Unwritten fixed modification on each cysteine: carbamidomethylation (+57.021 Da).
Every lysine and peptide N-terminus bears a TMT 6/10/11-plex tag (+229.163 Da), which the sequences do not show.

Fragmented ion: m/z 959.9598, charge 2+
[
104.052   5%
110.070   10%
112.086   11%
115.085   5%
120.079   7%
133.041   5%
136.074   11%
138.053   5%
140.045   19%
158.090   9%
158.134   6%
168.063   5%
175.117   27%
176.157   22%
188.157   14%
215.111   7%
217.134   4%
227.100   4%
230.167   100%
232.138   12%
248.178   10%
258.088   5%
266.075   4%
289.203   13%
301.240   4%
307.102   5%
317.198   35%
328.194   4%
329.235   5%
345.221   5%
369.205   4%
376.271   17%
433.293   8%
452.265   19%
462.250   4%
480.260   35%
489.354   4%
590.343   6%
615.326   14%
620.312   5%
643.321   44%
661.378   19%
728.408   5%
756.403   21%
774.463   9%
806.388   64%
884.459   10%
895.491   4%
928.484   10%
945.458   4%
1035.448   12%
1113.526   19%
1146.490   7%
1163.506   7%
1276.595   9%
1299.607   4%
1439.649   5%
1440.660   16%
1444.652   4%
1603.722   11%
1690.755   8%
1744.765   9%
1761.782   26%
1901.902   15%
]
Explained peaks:
y1: 175.117
y2: 232.138
y3: 345.221
y6: 620.312
y7: 806.388
y10: 1035.448
y11: 1163.506
y12: 1276.595
y13: 1439.649
b1: 317.198
b2: 480.260
b3: 643.321
b4: 756.403
b5: 884.459
b8: 1113.526
b9: 1299.607
y1-NH3: 158.090
y2-NH3: 215.111
y3-NH3: 328.194
y11-NH3: 1146.490
b2-H2O: 462.250
a1: 289.203
a2: 452.265
a3: 615.326
a4: 728.408
Imm-M: 104.052
Imm-R-NH3: 112.086
Imm-Y: 136.074
cleaved tag: 230.167
Leading candidate: SYYIQGGDWGSMIGR
Match confidence: 0.99
Chemical formula: C83[13C]4H128N21[15N]O25S | Theoretical neutral mass: 1917.9246 Da | Mass error: -10.2 ppm | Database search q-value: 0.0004 | Neutral mass: 1917.905 Da

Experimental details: The analysed material came from Nematostella vectensis. Conditions of this sample: material: decellularized mesoglea (extracellular matrix). Enzyme: trypsin. Instrument = Q Exactive.